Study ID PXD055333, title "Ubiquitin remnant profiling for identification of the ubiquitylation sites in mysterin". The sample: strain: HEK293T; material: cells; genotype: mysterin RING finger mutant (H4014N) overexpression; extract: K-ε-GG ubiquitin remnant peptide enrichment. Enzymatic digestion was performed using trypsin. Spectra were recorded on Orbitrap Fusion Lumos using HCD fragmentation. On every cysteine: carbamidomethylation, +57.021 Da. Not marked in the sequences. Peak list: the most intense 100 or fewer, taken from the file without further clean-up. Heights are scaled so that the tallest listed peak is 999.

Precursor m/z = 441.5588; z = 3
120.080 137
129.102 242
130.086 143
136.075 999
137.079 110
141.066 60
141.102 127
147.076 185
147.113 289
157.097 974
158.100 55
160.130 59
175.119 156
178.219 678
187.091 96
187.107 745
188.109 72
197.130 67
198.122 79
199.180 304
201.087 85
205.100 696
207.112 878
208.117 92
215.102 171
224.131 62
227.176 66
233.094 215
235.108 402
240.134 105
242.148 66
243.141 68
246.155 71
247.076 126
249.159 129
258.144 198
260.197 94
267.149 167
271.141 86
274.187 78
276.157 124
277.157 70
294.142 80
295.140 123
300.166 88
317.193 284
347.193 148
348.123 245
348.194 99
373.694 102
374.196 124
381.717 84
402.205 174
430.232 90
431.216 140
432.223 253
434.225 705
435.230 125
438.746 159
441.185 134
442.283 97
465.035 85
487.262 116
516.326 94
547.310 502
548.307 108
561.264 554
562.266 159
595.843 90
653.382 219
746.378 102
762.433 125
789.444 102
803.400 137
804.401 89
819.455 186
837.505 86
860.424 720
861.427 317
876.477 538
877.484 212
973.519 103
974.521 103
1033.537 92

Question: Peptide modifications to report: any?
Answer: Yes, modified as follows: a diglycine remnant of ubiquitin on K6.

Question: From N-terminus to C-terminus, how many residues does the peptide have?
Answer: Length: 11 residues.

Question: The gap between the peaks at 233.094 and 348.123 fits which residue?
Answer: The two peaks differ by 115.029; this matches aspartate (D), residue mass 115.027.

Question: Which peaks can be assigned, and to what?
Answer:
* 147.113 = y1
* 276.157 = y2
* 347.193 = y3
* 434.225 = y4
* 547.310 = y5
* 789.444 = y6
* 876.477 = y7
* 438.746 = y7^2
* 233.094 = b2
* 348.123 = b3
* 129.102 = y1-18
* 130.086 = y1-17
* 258.144 = y2-18
* 430.232 = y7-17^2
* 205.100 = a2
* 435.230 = y4 iso1
* 877.484 = y7 iso1

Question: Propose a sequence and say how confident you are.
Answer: TMDVSK(+114.04)LSAEK (0.99)